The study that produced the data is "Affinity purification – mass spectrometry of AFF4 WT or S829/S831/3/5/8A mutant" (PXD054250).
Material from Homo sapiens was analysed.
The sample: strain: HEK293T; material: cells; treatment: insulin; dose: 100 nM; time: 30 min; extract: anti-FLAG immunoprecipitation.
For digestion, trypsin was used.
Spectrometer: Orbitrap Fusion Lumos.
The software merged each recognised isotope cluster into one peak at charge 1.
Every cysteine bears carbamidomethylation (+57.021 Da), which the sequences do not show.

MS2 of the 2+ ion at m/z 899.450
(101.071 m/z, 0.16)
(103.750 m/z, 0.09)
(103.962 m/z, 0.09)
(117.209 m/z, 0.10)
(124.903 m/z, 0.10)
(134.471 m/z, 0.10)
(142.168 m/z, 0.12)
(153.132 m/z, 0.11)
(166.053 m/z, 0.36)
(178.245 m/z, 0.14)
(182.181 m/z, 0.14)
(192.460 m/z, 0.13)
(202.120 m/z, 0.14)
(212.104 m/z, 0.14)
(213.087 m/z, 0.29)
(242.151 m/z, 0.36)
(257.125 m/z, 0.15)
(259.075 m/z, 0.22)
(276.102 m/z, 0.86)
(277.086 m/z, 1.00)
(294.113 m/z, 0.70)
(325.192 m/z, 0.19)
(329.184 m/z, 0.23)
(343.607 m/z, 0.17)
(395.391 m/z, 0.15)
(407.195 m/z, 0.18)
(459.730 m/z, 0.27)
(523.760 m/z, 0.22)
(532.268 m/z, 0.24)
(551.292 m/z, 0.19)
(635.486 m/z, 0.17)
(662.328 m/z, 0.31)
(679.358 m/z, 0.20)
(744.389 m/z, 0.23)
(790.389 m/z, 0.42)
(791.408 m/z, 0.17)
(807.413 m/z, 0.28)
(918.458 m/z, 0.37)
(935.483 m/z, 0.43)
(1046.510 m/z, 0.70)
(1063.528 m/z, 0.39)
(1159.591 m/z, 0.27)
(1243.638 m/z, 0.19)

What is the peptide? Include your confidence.
- QTIAHQQQQLTNLQM[Oxidation]	99%

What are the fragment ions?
[(277.086, "y2-NH3"), (276.102, "y2-H2O"), (294.113, "y2"), (1046.510, "b9-NH3"), (935.483, "b8"), (790.389, "b7-NH3"), (1063.528, "b9"), (918.458, "b8-NH3"), (166.053, "y1"), (242.151, "QL internal"), (662.328, "b6-NH3"), (213.087, "b2-NH3"), (807.413, "b7"), (459.730, "b8-NH3²⁺"), (1159.591, "b10-NH3"), (532.268, "b9²⁺"), (744.389, "b13-NH3²⁺"), (329.184, "LTN internal"), (523.760, "b9-NH3²⁺"), (679.358, "b6"), (551.292, "b5"), (325.192, "b3-H2O"), (407.195, "y3"), (101.071, "a1"), (257.125, "QQ internal"), (212.104, "b2-H2O"), (202.120, "a2")]

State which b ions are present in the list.
b5, b6, b7, b8 and b9.

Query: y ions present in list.
y1, y2 and y3.

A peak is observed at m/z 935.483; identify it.
Ion: b8. m/z: 935.483. Corresponds to the first 8 residues (QTIAHQQQ), charge 1+.

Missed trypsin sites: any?
Zero missed sites.